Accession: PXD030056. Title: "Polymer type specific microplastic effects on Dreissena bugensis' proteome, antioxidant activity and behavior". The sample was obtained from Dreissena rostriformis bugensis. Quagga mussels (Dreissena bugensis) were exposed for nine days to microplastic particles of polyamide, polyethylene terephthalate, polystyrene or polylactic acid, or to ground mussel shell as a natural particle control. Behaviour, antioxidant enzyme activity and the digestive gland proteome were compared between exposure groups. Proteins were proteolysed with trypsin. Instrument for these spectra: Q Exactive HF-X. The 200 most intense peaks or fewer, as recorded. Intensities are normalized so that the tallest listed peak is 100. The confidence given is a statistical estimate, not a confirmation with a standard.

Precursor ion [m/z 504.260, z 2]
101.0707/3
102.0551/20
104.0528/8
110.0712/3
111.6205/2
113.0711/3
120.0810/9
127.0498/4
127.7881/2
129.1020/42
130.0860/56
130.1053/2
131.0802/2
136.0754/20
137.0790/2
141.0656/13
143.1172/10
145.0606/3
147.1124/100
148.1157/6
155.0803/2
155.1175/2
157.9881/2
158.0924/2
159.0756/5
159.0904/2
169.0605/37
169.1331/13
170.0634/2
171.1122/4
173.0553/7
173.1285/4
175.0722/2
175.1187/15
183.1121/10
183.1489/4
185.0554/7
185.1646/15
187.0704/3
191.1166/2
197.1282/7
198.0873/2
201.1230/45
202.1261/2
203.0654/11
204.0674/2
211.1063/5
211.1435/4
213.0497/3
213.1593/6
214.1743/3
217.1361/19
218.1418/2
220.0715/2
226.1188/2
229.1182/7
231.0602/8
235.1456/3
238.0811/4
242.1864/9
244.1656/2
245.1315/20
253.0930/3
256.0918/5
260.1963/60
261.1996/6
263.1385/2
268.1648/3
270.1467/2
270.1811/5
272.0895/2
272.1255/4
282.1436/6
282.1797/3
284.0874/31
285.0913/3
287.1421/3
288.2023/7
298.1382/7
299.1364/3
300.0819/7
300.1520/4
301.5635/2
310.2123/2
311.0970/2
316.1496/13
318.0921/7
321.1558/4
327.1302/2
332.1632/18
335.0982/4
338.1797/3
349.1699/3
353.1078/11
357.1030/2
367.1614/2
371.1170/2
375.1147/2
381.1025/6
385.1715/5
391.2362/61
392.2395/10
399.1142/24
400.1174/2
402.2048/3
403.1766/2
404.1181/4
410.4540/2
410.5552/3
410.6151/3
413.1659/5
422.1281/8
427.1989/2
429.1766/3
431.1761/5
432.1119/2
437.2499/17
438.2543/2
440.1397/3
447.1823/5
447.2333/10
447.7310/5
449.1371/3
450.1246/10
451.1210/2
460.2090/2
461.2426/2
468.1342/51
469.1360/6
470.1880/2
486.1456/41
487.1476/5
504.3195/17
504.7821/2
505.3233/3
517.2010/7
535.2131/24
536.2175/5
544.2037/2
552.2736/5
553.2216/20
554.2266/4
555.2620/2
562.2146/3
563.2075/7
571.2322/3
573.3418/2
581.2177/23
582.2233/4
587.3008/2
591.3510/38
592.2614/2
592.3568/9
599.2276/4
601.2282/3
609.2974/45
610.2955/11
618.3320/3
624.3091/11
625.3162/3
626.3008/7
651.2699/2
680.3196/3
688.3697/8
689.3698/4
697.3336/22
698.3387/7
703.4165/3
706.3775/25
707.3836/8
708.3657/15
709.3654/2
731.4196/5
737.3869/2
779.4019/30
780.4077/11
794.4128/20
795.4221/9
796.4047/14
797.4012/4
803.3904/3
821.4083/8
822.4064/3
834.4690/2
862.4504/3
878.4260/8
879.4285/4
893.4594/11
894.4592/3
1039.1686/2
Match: EVAVGDVYR (firm)
Backbone bonds with an ion: 7 of 8 | Protein match: Glyoxylate reductase/hydroxypyruvate reductase (DPMN_168429, A0A9D4IZM8) | Position in protein: 317-325 | Measured neutral mass: 1006.505 Da | Order taken from the database: E1-V2
Peaks accounted for: y1 (175.1187) | y2 (338.1797) | y3 (437.2499) | y4 (552.2736) | y5 (609.2974) | y6 (708.3657) | y7 (779.4019) | b2 (229.1182) | b3 (300.1520) | y1-NH3 (158.0924) | y2-NH3 (321.1558) | b2-H2O (211.1063) | b3-H2O (282.1436) | a1 (102.0551) | a2 (201.1230) | Y immonium (136.0754) | Y immonium+i (137.0790) | a2+i (202.1261) | y3+i (438.2543) | y5+i (610.2955) | y6+i (709.3654) | y7+i (780.4077)